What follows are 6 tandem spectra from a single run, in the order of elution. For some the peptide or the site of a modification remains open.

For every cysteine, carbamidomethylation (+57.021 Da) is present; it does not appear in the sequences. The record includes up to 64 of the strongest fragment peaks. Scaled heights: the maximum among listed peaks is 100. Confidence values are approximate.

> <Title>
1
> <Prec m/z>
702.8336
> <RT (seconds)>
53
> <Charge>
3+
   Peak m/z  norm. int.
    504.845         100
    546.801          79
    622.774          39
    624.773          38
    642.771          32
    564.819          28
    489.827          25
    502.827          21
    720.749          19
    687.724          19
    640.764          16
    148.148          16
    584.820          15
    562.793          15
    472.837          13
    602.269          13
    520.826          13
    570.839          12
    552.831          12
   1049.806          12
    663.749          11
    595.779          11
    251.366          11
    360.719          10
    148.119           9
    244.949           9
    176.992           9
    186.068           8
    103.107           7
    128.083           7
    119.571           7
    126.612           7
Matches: none found

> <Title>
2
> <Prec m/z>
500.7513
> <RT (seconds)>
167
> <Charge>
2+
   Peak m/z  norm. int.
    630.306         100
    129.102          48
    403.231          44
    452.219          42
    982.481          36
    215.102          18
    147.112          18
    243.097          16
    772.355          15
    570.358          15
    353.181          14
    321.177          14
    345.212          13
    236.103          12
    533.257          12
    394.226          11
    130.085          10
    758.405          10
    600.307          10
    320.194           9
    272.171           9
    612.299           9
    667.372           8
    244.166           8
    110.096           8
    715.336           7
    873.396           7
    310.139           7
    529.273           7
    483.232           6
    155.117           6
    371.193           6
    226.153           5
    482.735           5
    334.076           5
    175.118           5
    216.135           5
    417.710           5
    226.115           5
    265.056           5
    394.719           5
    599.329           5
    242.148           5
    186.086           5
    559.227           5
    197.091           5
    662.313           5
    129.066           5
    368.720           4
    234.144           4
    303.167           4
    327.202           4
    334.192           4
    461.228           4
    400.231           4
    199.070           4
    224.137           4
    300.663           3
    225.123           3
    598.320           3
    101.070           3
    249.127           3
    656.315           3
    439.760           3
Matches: none found
Part of the spectrum fits: GATGDAEQPR (2+, m/z 501.24): b2 129.07, y1 175.12, y2 272.17, y3 400.23, y4 529.27, y5 600.31, y6 715.34, y7 772.36

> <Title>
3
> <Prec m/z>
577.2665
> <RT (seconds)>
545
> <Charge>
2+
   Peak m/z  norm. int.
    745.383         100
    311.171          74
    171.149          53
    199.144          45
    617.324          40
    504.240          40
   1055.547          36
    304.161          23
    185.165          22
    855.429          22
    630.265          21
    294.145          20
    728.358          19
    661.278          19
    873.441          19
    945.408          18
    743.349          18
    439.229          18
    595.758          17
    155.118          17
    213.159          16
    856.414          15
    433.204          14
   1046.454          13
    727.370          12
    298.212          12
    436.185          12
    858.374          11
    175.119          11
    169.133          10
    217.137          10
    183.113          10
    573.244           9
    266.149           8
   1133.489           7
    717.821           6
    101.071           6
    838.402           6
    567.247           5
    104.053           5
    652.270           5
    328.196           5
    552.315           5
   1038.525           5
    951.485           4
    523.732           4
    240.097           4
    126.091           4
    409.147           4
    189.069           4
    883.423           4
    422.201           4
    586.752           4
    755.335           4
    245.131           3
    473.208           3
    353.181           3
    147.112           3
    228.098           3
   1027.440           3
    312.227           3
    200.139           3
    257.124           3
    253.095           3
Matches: unknown

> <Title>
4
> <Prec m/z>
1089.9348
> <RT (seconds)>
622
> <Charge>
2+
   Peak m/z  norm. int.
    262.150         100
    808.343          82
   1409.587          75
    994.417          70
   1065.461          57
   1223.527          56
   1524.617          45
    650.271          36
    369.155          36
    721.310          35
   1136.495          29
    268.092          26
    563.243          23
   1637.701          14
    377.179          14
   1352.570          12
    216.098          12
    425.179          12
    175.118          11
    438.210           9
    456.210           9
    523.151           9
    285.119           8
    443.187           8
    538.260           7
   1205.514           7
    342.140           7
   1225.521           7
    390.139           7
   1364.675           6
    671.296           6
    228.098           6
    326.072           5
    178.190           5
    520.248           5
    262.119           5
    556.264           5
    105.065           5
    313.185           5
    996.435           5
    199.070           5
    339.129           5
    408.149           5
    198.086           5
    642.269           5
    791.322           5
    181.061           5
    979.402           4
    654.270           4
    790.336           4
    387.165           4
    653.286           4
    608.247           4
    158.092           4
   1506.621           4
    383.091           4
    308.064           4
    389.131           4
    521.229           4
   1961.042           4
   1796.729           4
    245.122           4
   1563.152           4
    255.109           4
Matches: no confident match

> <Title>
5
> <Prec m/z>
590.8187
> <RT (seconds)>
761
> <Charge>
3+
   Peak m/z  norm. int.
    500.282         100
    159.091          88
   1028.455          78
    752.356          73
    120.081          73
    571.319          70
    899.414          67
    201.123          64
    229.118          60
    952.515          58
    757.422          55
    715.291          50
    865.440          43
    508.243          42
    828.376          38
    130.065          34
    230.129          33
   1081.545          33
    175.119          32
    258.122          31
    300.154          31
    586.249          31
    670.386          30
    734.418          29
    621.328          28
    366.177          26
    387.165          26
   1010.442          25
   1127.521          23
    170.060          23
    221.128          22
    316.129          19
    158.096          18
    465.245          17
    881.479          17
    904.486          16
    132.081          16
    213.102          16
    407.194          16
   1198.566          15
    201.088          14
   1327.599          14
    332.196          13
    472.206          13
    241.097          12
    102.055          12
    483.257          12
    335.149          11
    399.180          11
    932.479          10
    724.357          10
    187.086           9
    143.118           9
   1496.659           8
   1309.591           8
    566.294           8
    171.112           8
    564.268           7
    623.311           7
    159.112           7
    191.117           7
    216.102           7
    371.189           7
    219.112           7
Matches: unknown
Part of the spectrum fits: IDHVTGEIFSVAPLDR (3+, m/z 590.31): y1 175.12, b2 229.12, b3 366.18, b4 465.25, y4 500.28, b5 566.29, y5 571.32, b6 623.31, y6 670.39, b7 752.36, y7 757.42, b8 865.44, y8 904.49

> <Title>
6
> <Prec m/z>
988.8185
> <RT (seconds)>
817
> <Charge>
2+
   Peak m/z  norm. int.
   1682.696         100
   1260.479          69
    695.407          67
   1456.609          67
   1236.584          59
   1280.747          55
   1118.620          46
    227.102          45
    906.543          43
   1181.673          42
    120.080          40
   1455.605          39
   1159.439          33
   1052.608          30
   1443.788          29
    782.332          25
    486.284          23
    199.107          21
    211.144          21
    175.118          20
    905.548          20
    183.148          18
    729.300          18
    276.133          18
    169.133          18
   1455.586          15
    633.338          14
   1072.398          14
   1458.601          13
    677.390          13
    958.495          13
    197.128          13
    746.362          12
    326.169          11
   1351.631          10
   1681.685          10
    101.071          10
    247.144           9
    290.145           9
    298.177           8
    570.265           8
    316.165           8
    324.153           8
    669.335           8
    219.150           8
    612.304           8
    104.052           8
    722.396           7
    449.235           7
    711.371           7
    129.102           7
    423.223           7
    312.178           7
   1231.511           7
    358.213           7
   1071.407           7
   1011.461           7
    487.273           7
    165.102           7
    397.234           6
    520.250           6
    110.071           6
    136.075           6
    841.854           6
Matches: unidentified

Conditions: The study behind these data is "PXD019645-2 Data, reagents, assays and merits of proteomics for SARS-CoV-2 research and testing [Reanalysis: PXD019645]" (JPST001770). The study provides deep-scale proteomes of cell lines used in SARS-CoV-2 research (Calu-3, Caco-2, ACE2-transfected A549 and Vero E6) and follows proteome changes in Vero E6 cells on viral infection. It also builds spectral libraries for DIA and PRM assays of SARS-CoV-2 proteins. The digesting enzyme was trypsin. The instrument used was Orbitrap Fusion Lumos.